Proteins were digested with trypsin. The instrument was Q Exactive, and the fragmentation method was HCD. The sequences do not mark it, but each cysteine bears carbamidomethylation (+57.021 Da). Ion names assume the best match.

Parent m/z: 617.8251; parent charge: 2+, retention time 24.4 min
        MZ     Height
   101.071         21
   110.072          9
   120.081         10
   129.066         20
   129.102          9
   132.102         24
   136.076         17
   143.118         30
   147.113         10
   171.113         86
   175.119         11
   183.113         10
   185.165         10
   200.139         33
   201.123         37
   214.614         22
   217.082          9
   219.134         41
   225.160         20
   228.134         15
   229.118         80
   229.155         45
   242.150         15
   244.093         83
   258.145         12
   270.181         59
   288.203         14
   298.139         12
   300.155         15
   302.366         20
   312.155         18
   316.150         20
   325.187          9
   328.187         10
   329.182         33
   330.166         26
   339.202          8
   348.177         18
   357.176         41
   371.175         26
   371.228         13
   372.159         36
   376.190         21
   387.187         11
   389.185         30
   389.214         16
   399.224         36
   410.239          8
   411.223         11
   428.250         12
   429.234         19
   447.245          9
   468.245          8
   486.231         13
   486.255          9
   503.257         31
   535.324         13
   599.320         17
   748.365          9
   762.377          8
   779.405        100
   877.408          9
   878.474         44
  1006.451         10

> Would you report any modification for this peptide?
None.

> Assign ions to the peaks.
147.113: y1 +K
389.214: y3 +NQ
503.257: y4 +N
779.405: y6 +YL
878.474: y7 +V
129.066: b2 +GA
244.093: b3 +D
357.176: b4 +L
129.102: y1-H2O
258.145: y2-NH3
486.231: y4-NH3
599.320: y5-NH3
762.377: y6-NH3
101.071: a2
329.182: a4
300.155: internal-ADL
328.187: internal-DLV
399.224: internal-ADLV
136.076: immonium Y

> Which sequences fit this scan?
GADLVYLNNQK (very high)